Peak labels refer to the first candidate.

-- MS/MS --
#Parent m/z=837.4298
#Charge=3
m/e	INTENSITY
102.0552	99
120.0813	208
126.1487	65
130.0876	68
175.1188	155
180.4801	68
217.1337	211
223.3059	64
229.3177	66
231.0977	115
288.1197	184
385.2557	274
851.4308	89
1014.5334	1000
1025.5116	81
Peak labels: 175.12 (y1 +R) | 385.26 (y3 +PL) | 1014.53 (y9) | 1025.51 (b10) | 231.10 (int(TE)) | 288.12 (int(TEG)) | 102.06 (imm E) | 120.08 (imm F)
Match: AAFTM[+15.9949]GLFGITEGAIPFAAQDPLR
Probability: 0.60
Precursor neutral mass: 2509.268 Da

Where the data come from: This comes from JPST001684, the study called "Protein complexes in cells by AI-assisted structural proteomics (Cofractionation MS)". Organism: Bacillus subtilis subsp. subtilis str. 168. Experimental condition: strain: 168. Protein cleavage by trypsin. Mass spectrometer: Q Exactive.